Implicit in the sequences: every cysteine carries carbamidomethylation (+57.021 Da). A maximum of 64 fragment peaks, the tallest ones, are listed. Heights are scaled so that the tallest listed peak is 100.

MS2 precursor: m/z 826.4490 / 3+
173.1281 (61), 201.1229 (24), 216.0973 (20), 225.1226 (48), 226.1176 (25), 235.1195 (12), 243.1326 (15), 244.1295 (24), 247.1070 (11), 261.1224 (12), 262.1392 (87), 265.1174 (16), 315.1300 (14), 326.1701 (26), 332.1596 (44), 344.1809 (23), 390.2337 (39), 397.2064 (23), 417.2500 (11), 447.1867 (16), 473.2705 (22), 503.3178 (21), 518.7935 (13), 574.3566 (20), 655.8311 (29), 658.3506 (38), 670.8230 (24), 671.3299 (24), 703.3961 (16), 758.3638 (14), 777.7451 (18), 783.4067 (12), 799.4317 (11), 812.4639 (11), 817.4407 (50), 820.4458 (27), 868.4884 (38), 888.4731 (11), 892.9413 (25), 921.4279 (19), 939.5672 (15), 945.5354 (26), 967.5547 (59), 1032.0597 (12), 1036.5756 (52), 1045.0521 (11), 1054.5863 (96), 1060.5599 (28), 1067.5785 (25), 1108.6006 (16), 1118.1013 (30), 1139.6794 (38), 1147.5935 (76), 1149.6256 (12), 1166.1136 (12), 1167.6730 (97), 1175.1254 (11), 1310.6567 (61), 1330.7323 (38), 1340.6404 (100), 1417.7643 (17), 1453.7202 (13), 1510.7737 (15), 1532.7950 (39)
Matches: {"(+42.01)-SLTASRPLVSIYSDKNEALKDK": "99%"}
Molecular formula: C108H181N29O37 | Precursor error: +3.2 ppm | Share of listed intensity explained: 74% | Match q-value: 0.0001 | Protein match: AAEL009994-PA (AaeL_AAEL009994, Q16U76) | Position in protein: 2-23
Peak assignments: internal-SI-CO 173.1281, internal-SI 201.1229, b2-H2O 225.1226, b2 243.1326, y2-H2O 244.1295, y2 262.1392, internal-NEA 315.1300, b3-H2O 326.1701, b3 344.1809, y3 390.2337, b4-H2O 397.2064, y8^2 473.2705, y4 503.3178, b10-H2O^2 518.7935, y5 574.3566, y11^2 655.8311, b6 658.3506, y6 703.3961, y7-H2O 799.4317, y7 817.4407, precursor-H2O^3 820.4458, b8 868.4884, y8 945.5354, b9 967.5547, y18^2 1032.0597, b10-H2O 1036.5756, b10 1054.5863, y9 1060.5599, y19^2 1067.5785, b20^2 1108.6006, y20^2 1118.1013, a11 1139.6794, y10 1147.5935, b21^2 1166.1136, b11 1167.6730, y11 1310.6567, b12 1330.7323, b13 1417.7643, y13 1510.7737, b14 1532.7950

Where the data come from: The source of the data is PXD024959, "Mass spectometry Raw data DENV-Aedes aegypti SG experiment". Species in the dataset: Aedes aegypti and Dengue virus. The protein sample was treated with trypsin for digestion.